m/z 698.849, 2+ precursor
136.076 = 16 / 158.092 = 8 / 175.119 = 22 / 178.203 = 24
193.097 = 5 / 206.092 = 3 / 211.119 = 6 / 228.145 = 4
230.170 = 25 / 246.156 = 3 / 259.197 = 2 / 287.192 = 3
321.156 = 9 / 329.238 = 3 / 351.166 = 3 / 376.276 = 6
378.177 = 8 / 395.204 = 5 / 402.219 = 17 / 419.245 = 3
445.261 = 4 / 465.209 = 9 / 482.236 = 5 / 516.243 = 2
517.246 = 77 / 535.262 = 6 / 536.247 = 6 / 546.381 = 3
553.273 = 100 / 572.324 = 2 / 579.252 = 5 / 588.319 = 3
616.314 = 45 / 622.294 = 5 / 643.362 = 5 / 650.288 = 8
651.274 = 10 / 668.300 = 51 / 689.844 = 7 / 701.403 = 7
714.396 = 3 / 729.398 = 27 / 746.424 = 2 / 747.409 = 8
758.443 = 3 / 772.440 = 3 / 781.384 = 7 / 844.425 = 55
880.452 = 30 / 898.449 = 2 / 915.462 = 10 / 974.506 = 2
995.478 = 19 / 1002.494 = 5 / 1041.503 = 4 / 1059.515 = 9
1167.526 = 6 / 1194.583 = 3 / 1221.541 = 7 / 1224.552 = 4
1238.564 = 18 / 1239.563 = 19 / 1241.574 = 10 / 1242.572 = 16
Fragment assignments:
- immonium Y, 136.076
- y1-NH3, 158.092
- y1, 175.119
- intact tag, 230.170
- a1, 259.197
- b1, 287.192
- y2-NH3, 321.156
- y3-NH3, 378.177
- y3, 395.204
- b2, 402.219
- y4-NH3, 465.209
- y4, 482.236
- b3, 517.246
- y5-H2O, 535.262
- y5-NH3, 536.247
- y5, 553.273
- a4, 588.319
- b4, 616.314
- y6-H2O, 650.288
- y6-NH3, 651.274
- y6, 668.300
- prec-H2O²⁺, 689.844
- a5, 701.403
- b5, 729.398
- y7, 781.384
- b6, 844.425
- y8, 880.452
- b7, 915.462
- y9, 995.478
- b8, 1002.494
- b9-H2O, 1041.503
- b9, 1059.515
Interpretation: [TMT6plex]-GDDVIN[Deamidated]ASGYR
Posterior probability: 0.99
PTMs: a TMT 6/10/11-plex tag on the N-terminus and deamidation on N6 | Molecular formula: C56[13C]4H94N15[15N]O22 | Monoisotopic mass: 1395.6833 Da | Explained intensity: 76% | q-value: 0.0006 | Observed mass: 1395.683 Da

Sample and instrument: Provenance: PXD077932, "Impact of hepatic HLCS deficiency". The origin of the sample is Mus musculus. Sample conditions: run type: fraction series; material: liver; genotype: Hlcs floxed; time: 24 h fasted; tmt mix: eGFP-injected control and iCre-injected Hlcs liver knockout; fraction: 4. Enzymatic digestion was performed using trypsin. The fragmentation method was HCD, and the measurements were made on Orbitrap Fusion Lumos.